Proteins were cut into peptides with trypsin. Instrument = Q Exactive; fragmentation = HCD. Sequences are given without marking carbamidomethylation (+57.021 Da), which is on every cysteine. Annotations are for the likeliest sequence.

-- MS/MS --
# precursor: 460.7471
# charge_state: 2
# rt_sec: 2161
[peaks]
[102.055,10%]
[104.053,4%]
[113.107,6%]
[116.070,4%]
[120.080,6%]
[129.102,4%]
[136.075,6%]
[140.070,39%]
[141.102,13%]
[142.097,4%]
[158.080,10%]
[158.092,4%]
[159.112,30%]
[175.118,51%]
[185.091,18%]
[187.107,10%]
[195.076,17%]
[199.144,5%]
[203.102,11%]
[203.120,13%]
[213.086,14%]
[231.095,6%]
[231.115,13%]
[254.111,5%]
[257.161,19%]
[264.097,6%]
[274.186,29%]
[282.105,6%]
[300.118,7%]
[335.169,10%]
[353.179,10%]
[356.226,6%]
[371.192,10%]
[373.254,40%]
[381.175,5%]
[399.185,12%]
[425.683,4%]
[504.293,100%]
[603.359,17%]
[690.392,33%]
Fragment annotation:
a1: 102.055
immonium M: 104.053
y1-NH3: 158.092
internal-SV-CO: 159.112
y1: 175.118
internal-SV: 187.107
internal-VV: 199.144
a2: 203.102
internal-VM-CO: 203.120
b2-H2O: 213.086
b2: 231.095
internal-VM: 231.115
y2-NH3: 257.161
y2: 274.186
b3-H2O: 300.118
y3-NH3: 356.226
y3: 373.254
b4-H2O: 399.185
y4: 504.293
y5: 603.359
y6: 690.392
Peptide candidates: {"ETSVMVVR": "very high, 99%"}
Precursor mass error: -0.1 ppm
Intensity explained: 70%
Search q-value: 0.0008
Residues the ladder does not order: E1-T2